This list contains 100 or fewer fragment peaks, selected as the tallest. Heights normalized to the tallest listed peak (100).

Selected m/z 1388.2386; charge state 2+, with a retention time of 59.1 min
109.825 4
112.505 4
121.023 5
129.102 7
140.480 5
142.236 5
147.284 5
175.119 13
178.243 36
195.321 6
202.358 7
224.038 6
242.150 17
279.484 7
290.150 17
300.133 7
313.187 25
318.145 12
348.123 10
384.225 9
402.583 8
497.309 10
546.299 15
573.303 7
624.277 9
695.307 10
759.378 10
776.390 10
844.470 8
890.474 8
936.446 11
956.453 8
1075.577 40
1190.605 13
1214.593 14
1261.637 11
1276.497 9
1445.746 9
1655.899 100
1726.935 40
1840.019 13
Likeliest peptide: AGIAIAEM[+15.9949]YLAPLALADSVLTENEKR
Confidence: confident, 98%
Intensity explained: 57% | Bond coverage: 12 of 25 | Measured neutral mass: 2774.463 Da | Stretches of unproven order: A1-I3, I5-A6, E7-Y9, P12-L15, S18-L20, T21-E22, N23-K25
Ions assigned: 175.119 is y1; 242.150 is b3; 313.187 is b4; 348.123 is internal AEM[+15.9949]; 497.309 is b6; 546.299 is y4; 776.390 is y6; 936.446 is b9; 1075.577 is y9; 1190.605 is y10; 1261.637 is y11; 1655.899 is y15; 1726.935 is y16; 1840.019 is y17

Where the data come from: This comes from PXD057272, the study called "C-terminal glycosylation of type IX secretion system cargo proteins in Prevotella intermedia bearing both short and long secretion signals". Derived from Prevotella intermedia ATCC 25611 = DSM 20706. The sample: strain: ATCC 25611; medium: brain-heart infusion and tryptic soy broth with hemin, vitamin K and cysteine; time: 24 h growth. Digestion enzyme: trypsin. Analysis was carried out on Orbitrap Fusion Lumos.